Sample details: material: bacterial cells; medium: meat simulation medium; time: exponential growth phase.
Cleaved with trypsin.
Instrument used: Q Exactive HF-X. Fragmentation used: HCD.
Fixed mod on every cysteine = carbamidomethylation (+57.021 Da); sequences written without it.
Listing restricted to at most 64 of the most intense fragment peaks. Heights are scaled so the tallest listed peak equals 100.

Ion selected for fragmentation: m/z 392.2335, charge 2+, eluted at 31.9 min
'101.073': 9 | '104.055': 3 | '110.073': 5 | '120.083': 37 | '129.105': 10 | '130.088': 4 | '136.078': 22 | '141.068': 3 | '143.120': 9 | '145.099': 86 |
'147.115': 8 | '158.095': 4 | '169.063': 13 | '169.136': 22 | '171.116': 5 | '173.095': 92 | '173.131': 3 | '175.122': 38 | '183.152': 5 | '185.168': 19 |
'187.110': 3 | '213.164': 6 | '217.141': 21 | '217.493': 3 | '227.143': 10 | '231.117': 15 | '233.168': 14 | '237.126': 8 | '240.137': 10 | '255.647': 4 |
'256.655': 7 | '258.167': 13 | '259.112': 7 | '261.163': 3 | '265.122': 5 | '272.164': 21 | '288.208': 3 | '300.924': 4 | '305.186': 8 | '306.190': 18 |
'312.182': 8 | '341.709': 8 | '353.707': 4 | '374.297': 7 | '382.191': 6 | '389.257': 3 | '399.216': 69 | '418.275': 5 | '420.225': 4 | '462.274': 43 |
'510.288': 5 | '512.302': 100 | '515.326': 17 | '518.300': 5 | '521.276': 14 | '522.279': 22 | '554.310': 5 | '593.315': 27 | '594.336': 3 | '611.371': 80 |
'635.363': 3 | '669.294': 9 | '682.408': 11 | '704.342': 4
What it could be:
1. TAVISHR - 99%
Modified residues: none; Elemental formula: C33H58N12O10; Calculated mass: 782.4399 Da; Precursor error: +16.0 ppm; Explained intensity: 57%; Cleavages seen: 6 of 6; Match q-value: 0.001; From protein: Enolase (eno, A0A1D2K5L8); Protein's organism: Brochothrix thermosphacta; Cleavage: one end was not made by the enzyme; Residues the ladder does not order: none
Marked peaks:
* 110.073 = imm H
* 143.120 = int. AV-CO
* 145.099 = a2
* 158.095 = y1-NH3
* 171.116 = int. AV
* 173.095 = b2
* 175.122 = y1
* 185.168 = int. VI-CO
* 213.164 = int. VI
* 256.655 = y4++
* 272.164 = b3
* 306.190 = y5++
* 312.182 = y2
* 341.709 = y6++
* 382.191 = y3-NH3
* 399.216 = y3
* 512.302 = y4
* 611.371 = y5
* 682.408 = y6